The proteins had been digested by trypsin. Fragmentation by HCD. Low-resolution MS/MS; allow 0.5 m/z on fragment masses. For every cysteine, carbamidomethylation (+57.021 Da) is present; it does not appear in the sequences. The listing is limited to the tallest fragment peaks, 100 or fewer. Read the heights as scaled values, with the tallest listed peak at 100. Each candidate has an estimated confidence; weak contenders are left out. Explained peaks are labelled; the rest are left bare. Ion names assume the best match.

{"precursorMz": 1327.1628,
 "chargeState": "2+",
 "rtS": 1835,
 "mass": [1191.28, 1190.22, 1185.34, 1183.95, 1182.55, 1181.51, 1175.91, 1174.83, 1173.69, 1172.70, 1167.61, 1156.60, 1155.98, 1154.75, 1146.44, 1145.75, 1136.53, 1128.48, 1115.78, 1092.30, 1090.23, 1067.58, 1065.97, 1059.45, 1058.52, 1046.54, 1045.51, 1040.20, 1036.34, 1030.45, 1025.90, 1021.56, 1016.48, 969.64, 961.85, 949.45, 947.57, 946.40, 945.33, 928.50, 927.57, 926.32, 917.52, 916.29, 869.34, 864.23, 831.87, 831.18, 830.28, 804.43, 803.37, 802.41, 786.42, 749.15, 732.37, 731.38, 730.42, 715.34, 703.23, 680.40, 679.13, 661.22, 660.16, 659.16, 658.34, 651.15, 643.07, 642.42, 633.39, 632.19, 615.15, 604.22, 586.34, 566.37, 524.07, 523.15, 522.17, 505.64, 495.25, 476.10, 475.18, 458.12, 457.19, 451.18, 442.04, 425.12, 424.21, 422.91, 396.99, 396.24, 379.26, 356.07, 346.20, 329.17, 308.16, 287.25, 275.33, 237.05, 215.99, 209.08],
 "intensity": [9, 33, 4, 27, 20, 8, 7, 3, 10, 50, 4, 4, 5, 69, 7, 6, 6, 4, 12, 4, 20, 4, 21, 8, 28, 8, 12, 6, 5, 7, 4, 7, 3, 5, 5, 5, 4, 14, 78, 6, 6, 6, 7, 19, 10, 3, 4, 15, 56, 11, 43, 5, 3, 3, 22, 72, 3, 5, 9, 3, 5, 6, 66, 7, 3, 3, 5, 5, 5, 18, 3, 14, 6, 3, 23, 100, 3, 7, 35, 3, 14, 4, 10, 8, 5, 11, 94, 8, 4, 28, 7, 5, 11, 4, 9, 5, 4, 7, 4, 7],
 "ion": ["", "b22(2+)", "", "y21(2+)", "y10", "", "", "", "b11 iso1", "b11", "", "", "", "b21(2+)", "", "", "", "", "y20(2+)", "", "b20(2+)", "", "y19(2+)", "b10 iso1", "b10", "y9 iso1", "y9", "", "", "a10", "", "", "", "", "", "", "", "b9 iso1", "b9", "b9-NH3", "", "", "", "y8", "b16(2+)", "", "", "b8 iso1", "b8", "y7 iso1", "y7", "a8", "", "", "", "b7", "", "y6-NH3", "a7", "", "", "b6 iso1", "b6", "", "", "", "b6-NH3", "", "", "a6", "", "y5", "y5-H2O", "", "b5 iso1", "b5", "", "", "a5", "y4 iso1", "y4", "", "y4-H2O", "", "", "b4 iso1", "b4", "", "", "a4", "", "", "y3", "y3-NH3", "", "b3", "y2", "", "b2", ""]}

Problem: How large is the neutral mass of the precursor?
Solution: Applying (m/z − 1.00728) × 2 yields 2652.311 Da.

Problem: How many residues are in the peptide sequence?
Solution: 24 amino acid residues.

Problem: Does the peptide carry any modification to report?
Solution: No modifications to list.

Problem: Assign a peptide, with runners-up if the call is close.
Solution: TNAHVHAVDINPAMHEIAQEEAKK
Confidence: 99%
Not ruled out: n/a

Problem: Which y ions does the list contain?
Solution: y2, y3, y4, y5, y7, y8, y9, y10, y19, y20 and y21.

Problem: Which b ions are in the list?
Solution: b2, b3, b4, b5, b6, b7, b8, b9, b10, b11, b16, b20, b21 and b22.